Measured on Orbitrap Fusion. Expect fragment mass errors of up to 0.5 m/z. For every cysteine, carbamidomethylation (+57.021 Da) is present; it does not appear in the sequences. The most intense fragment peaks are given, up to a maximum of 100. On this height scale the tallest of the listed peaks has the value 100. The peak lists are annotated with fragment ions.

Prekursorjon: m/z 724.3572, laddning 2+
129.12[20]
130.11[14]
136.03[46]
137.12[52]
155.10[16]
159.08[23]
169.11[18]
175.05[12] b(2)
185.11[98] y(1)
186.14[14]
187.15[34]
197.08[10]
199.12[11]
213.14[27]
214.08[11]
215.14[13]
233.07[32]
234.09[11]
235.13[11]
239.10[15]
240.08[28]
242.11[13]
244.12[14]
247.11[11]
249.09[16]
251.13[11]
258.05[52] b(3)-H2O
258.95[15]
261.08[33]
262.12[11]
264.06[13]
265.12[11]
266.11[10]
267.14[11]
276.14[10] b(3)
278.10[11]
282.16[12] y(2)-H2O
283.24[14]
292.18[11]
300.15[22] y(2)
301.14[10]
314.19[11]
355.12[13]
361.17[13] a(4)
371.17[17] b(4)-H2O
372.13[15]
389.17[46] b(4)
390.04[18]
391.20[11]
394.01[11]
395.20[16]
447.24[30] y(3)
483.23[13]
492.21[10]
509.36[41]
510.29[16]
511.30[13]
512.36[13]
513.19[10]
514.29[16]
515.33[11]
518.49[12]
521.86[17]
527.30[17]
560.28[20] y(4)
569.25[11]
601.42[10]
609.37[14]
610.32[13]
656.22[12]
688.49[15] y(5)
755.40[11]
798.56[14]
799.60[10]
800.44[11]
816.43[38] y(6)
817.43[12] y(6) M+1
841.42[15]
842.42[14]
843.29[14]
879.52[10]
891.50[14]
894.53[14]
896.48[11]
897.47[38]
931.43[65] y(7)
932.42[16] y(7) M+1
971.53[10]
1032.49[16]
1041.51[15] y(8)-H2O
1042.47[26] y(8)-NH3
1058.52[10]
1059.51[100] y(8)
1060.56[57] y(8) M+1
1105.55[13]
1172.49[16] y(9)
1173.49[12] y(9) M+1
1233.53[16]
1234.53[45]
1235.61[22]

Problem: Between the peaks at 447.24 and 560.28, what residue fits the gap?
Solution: The peaks are 113.04 apart, matching leucine or isoleucine (L/I) with residue mass 113.08.

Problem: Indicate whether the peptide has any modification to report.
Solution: Yes, it bears a heavy SILAC label on R12.

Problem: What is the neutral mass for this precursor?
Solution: Mass (neutral) 1446.700 Da, computed as (m/z − 1.00728) × 2.

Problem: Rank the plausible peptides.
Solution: SSTIQDQQLFDR[Label:13C(6)15N(4)]
Confidence: 0.99

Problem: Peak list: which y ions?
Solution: y1, y2, y3, y4, y5, y6, y7, y8 and y9.

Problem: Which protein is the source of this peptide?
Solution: Actin-binding protein WASF1 (WASF1, Q92558), residues 103 to 114.

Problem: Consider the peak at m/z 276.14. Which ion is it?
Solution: m/z 276.14 = b(3); the first 3 residues (SST), charge 1+.

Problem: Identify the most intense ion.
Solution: The ion observed at m/z 1059.51 is y(8). It represents the last 8 residues (QDQQLFDR), charge 1+.